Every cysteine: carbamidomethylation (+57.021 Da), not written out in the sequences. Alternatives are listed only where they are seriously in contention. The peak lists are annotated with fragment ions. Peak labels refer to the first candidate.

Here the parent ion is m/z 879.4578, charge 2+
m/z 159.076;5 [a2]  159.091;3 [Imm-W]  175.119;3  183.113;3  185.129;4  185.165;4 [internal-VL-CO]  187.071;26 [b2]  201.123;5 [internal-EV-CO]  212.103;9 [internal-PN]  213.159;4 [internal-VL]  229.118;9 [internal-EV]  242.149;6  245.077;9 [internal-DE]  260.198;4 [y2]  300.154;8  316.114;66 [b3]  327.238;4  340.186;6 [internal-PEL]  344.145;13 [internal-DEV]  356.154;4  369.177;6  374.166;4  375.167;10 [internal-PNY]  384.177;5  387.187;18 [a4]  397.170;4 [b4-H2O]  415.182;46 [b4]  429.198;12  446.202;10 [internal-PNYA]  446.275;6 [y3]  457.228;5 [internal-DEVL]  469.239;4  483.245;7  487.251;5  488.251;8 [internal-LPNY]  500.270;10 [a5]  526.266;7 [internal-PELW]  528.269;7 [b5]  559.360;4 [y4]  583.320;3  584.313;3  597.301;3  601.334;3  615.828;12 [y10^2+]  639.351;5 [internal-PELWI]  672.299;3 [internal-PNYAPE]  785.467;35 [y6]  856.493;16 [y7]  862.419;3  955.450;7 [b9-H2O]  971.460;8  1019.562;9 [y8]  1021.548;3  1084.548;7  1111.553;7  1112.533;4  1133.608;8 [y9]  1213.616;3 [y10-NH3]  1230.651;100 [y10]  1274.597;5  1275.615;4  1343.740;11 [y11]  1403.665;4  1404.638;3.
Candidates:
1. ADEVLPNYAPELWIK | 99%
Mods: none
Formula: C83H124N18O24
Calculated mass: 1756.9036 Da
Explained intensity: 79%
Cleavages seen: 11 of 14
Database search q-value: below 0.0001
From protein: Aldehyde dehydrogenase (aldH2, O66595)
Taxon: Aquifex aeolicus
Neutral mass: 1756.901 Da

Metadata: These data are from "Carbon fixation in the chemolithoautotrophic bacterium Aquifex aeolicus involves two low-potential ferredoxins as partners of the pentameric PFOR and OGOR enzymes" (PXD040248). Species sampled: Aquifex aeolicus. Sample details: strain: VF5; material: cells; medium: SME mineral medium with thiosulfate under H2/CO2; time: late exponential phase; extract: total protein extract (5% SDS), S-Trap digestion. Digestion of the proteins employed trypsin. Instrument = Q Exactive; fragmentation = HCD.